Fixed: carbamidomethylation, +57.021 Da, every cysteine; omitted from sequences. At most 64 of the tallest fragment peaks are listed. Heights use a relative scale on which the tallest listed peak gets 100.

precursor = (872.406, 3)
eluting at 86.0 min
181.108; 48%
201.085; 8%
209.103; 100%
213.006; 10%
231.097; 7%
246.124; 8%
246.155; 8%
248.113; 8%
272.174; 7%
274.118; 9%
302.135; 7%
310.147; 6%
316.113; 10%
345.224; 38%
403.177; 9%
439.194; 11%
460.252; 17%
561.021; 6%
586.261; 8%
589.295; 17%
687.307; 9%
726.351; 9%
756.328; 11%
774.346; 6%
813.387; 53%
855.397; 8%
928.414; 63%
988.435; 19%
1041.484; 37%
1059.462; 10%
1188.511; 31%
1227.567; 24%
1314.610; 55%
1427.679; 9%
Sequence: HATEFTSVDAEISWIDSHEDVAR, 0.99
Chemical formula: C113H167N31O41
Explained intensity: 94%
Neutral mass: 2614.196 Da
Order not shown by the fragments: H1-A2, V8-D9, A22-R23
Labelled peaks:
  246.155 y2
  345.224 y3
  460.252 y4
  589.295 y5
  726.351 y6
  813.387 y7
  928.414 y8
  1041.484 y9
  1227.567 y10
  1314.610 y11
  1427.679 y12
  209.103 b2
  310.147 b3
  439.194 b4
  586.261 b5
  687.307 b6
  774.346 b7
  988.435 b9
  1059.462 b10
  1188.511 b11
  756.328 b7-H2O
  855.397 b8-H2O
  181.108 a2
  201.085 int. AE
  231.097 int. TE
  246.124 int. SW-CO
  274.118 int. SW
  302.135 int. ATE
  316.113 int. DAE

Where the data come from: The biological material was derived from Microbacterium sp. LEw-1055. Digestion: trypsin. Instrument | Q Exactive HF.